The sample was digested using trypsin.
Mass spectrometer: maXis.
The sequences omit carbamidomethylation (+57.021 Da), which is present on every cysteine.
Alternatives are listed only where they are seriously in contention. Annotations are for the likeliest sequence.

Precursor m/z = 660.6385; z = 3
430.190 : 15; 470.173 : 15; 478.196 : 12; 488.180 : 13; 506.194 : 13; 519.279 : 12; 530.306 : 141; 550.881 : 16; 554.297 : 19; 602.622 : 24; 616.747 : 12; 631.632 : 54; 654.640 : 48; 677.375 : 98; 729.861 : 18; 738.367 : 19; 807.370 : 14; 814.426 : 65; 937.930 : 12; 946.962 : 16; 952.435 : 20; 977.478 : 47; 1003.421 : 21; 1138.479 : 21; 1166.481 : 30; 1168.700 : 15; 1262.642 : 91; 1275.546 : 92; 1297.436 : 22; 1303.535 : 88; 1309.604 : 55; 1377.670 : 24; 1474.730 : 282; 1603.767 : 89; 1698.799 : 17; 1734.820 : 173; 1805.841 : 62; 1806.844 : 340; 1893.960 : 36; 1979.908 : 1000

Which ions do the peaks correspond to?
530.306 y5
677.375 y6
814.426 y7
1262.642 y10
1377.670 y11
1474.730 y12
1603.767 y13
1734.820 y14
1805.841 y15
602.622 y15+++
631.632 y16+++
506.194 b5
1003.421 b9
1166.481 b10
1303.535 b11
937.930 y16-H2O++
488.180 b5-H2O
478.196 a5
1138.479 a10
1275.546 a11
654.640 parent-H2O+++
1979.908 parent

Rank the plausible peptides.
SSAMEPDREYHFGQAVR - very high, 99%